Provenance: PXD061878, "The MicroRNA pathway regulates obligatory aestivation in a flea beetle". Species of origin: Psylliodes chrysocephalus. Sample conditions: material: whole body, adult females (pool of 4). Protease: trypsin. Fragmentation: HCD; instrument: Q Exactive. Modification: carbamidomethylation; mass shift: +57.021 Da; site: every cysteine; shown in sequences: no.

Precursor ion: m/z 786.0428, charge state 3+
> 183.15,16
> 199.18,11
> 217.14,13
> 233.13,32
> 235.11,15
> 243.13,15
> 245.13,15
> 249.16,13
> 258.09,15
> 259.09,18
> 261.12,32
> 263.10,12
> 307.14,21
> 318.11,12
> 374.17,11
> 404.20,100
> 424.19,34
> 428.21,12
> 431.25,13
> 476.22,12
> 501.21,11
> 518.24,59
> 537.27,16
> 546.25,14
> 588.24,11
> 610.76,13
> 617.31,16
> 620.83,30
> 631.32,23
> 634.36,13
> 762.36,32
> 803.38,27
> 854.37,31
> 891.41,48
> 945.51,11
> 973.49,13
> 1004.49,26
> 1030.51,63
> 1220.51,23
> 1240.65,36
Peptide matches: {"FDPYYIMADPIGGLWADFHK": 0.90}
Formula: C114H154N24O29S
Calculated mass: 2355.1034 Da
Matched intensity: 29%
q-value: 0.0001
Protein match: Cytochrome P450 (PSYICH_LOCUS10947, A0A9P0GIN4)
Neutral mass: 2355.107 Da
Residues whose order the peaks leave open: F1-D2, P3-D9, P10-I11, G13-L14, A16-K20
Labelled peaks: 235.11 is a(2)+; 263.10 is b(2)+; 318.11 is internal MAD; 424.19 is internal PYY; 537.27 is internal PYYI; 617.31 is y(5)+; 620.83 is y(11)++; 803.38 is y(6)+; 973.49 is y(8)+; 1030.51 is y(9)+; 1240.65 is y(11)+